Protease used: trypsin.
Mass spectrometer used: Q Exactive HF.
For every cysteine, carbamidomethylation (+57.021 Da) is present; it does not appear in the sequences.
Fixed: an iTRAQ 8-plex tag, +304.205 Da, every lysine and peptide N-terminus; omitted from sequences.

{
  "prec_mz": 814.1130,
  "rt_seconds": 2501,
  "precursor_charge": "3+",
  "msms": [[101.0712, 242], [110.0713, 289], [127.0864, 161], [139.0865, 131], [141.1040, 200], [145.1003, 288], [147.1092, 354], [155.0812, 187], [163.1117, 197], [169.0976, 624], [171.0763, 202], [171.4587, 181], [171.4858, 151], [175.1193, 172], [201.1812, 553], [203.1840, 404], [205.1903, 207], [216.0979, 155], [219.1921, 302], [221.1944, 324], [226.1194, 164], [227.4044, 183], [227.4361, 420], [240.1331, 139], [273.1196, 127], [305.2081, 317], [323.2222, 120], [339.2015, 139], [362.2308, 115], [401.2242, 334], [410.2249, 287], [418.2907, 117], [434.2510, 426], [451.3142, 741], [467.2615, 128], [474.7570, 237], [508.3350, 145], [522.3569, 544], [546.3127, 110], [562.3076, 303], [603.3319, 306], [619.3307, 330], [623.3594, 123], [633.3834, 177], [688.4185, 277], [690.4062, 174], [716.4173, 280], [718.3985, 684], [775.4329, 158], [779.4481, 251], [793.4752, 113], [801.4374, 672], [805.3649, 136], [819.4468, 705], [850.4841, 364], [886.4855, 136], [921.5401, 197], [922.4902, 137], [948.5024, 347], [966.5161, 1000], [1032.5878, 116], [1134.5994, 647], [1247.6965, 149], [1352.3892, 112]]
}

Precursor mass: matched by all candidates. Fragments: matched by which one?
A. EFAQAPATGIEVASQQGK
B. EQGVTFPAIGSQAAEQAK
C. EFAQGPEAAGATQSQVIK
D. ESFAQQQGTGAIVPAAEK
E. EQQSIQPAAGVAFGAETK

B, EQGVTFPAIGSQAAEQAK. Ion matches (b and y): 4 for A, 13 for B, 2 for C, 2 for D and 3 for E.

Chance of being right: 99%
Peak annotations: 101.07 is Imm-Q; 169.10 is int PA; 216.10 is int SQ; 273.12 is int GSQ; 305.21 is intact tag; 339.20 is int PAIG; 434.25 is b1; 451.31 is y1; 522.36 is y2; 562.31 is b2; 619.33 is b3; 633.38 is y3-NH3; 690.41 is a4; 718.40 is b4; 779.45 is y4; 801.44 is b5-H2O; 819.45 is b5; 850.48 is y5; 921.54 is y6; 948.50 is b6-H2O; 966.52 is b6; 1134.60 is b8; 1247.70 is b9